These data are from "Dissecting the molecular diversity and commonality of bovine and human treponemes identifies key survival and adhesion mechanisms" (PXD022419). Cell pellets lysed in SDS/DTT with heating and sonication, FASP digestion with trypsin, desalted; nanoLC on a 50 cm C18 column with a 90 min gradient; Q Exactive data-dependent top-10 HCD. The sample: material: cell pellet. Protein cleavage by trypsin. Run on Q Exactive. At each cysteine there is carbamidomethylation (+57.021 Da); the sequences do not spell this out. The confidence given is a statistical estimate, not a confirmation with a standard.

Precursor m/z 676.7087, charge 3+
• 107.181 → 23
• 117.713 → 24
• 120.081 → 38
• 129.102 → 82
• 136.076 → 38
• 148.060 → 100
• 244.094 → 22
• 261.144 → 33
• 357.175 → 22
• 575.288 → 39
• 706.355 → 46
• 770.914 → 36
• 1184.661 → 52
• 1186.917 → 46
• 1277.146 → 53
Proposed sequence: KPLDFKDILNEINNLIE
Certainty: 90%
Molecular formula: C92H150N22O29 | Theoretical neutral mass: 2027.0939 Da | Explained intensity: 43% | Backbone bonds with an ion: 4 of 16 | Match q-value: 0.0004 | Order not shown by the fragments: K1-N10, E11-N13, N14-L15
Interpreted peaks:
• 107.181 → 23 unassigned
• 117.713 → 24 unassigned
• 120.081 → 38 immonium F
• 129.102 → 82 unassigned
• 136.076 → 38 unassigned
• 148.060 → 100 y1
• 244.094 → 22 unassigned
• 261.144 → 33 y2
• 357.175 → 22 LNE internal
• 575.288 → 39 unassigned
• 706.355 → 46 unassigned
• 770.914 → 36 b13^2+
• 1184.661 → 52 b10
• 1186.917 → 46 unassigned
• 1277.146 → 53 unassigned